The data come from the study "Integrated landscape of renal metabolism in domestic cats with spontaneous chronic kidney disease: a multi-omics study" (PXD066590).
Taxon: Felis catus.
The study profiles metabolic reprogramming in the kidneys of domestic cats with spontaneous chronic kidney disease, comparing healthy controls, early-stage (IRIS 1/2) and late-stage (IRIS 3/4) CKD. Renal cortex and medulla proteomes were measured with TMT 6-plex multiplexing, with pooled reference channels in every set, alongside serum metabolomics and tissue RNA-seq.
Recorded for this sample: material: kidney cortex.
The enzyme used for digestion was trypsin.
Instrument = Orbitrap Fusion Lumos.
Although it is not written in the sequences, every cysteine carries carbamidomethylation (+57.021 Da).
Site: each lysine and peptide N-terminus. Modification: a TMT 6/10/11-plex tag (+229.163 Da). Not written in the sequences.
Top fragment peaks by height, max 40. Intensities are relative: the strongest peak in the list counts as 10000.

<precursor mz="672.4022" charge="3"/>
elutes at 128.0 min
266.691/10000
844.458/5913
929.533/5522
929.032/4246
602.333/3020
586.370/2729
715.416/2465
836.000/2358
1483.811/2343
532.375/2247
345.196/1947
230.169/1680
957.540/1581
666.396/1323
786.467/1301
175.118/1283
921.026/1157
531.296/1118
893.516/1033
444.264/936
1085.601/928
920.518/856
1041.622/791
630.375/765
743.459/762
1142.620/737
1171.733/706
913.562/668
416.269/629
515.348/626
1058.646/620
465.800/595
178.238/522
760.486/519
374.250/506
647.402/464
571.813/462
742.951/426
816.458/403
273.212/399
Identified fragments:
175.118  y1+ +R
532.375  y2+ +K
266.691  y2++
647.402  y3+ +D
760.486  y4+ +I
465.800  y6++ +GL
1058.646  y7+ +Q
1171.733  y8+ +L
586.370  y8++
742.951  y11++ +ALE
786.467  y12++ +S
836.000  y13++ +V
345.196  b1+ +D
444.264  b2+ +V
531.296  b3+ +S
602.333  b4+ +A
715.416  b5+ +L
844.458  b6+ +E
957.540  b7+ +L
1085.601  b8+ +Q
1142.620  b9+ +G
1483.811  b12+ +LID
515.348  y2-NH3+
630.375  y3-NH3+
743.459  y4-NH3+
913.562  y6-NH3+
1041.622  y7-NH3+
416.269  a2+
816.458  a6+
666.396  parent-H2O+++
230.169  tag ion
Peptide: DVSALELQGLIDKR (confident)
Mods: only the fixed ones
Molecular formula: C83[13C]8H157N21[15N]2O27
Monoisotopic mass: 2014.1828 Da
Backbone bonds with an ion: 13 of 13
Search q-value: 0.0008
From protein: Vitamin D-binding protein (GC, A0ABI7XRM3)
Position in protein: 432-445
Taxon: Felis catus
Precursor neutral mass: 2014.185 Da